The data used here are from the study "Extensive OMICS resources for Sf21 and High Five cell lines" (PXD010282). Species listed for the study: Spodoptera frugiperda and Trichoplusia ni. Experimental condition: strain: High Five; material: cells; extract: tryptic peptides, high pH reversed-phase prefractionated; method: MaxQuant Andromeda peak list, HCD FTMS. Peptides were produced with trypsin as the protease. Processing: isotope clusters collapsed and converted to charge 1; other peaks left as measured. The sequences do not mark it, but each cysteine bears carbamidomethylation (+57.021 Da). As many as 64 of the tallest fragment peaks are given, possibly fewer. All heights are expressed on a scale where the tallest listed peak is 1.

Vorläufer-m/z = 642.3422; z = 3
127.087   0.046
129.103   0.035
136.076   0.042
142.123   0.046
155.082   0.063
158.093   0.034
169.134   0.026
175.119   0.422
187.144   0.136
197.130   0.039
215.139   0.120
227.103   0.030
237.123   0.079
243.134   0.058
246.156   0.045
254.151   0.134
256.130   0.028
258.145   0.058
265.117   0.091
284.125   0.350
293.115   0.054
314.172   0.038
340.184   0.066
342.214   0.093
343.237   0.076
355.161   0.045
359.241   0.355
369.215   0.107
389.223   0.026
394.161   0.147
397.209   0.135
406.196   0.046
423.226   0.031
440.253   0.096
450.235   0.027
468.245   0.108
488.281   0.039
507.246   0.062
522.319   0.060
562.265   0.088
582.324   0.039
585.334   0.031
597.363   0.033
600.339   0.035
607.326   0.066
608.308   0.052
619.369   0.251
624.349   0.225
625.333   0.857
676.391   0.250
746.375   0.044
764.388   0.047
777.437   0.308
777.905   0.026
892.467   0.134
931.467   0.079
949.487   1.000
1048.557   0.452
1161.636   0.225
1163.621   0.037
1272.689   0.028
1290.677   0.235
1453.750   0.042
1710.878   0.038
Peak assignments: 175.119 y1 +R | 522.319 y4 +PHL | 619.369 y5 +P | 676.391 y6 +G | 777.437 y7 +T | 389.223 y7²⁺ | 892.467 y8 +D | 949.487 y9 +G | 1048.557 y10 +V | 1161.636 y11 +L | 1290.677 y12 +E | 1453.750 y13 +Y | 777.905 y14²⁺ +T | 1710.878 y16 +GV | 215.139 b2 +LT | 764.388 b7 | 158.093 y1-NH3 | 197.130 b2-H2O | 254.151 b3-H2O | 746.375 b7-H2O | 187.144 a2 | 127.087 internal GP-CO | 155.082 internal GP | 237.123 internal TY-CO | 243.134 internal EL | 256.130 internal TGP | 258.145 internal TGV | 265.117 internal TY | 293.115 internal YE | 394.161 internal TYE | 406.196 internal YEL | 507.246 internal TYEL | 136.076 immonium Y
Leading candidate: LTGVTYELVGDTGPPHLR (confidence 0.99)
Mods: none; Mass error: -0.3 ppm; Intensity explained: 59%; Taxon: Trichoplusia ni; Order taken from the database: L1-T2, G3-V4, P15-L17